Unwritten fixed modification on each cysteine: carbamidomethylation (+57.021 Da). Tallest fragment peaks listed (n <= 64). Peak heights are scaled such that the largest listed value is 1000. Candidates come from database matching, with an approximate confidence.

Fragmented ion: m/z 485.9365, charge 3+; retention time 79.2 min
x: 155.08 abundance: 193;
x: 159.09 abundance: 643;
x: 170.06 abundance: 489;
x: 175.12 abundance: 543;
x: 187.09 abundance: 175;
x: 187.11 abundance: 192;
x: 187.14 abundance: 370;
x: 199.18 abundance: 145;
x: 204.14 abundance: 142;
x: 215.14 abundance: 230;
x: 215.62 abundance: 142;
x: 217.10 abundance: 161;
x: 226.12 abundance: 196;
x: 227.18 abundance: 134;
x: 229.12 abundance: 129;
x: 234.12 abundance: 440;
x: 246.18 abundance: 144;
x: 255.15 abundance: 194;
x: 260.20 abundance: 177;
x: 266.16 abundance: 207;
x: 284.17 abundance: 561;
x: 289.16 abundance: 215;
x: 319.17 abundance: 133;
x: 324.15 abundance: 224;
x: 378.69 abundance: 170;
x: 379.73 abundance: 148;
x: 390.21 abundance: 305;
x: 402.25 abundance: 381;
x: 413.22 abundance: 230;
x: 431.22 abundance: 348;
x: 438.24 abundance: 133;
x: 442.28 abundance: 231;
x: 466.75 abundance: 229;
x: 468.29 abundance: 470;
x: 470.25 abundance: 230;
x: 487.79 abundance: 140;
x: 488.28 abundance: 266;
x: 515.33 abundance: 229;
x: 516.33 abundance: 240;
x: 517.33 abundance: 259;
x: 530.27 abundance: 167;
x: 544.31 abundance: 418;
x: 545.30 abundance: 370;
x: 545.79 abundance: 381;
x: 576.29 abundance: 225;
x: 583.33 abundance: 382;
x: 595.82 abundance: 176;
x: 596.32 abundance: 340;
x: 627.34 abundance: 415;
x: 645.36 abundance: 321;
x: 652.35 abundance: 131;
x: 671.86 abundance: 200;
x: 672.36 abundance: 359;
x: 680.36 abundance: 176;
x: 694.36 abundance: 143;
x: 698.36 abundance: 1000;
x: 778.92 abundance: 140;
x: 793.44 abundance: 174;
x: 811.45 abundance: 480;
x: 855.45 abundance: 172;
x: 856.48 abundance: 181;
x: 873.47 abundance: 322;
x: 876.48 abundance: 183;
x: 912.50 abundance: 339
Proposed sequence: KGSASITLDIWHK [favoured, 75%]; or KGSASLTLDIWHK [outside chance, 25%]
Leucine and isoleucine cannot be told apart here.
Peak annotations under the best match: 159.09 is imm. W, 255.15 is b3-H2O, 266.16 is y2-H2O, 284.17 is y2, 379.73 is b8^2+, 413.22 is b5-H2O, 431.22 is b5, 470.25 is y3, 544.31 is b6, 583.33 is y4, 627.34 is b7-H2O, 645.36 is b7, 698.36 is y5, 793.44 is y6-H2O, 811.45 is y6, 855.45 is b9-H2O, 873.47 is b9, 912.50 is y7

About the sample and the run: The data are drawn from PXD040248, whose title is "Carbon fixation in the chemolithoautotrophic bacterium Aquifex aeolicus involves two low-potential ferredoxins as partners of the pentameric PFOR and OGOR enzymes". This one is from Aquifex aeolicus. Recorded for this sample: strain: VF5; material: cells; medium: SME mineral medium with H2/CO2 and thiosulfate; time: late exponential phase; extract: soluble fraction. Peptides were generated by digestion with trypsin. Instrument: Q Exactive, HCD.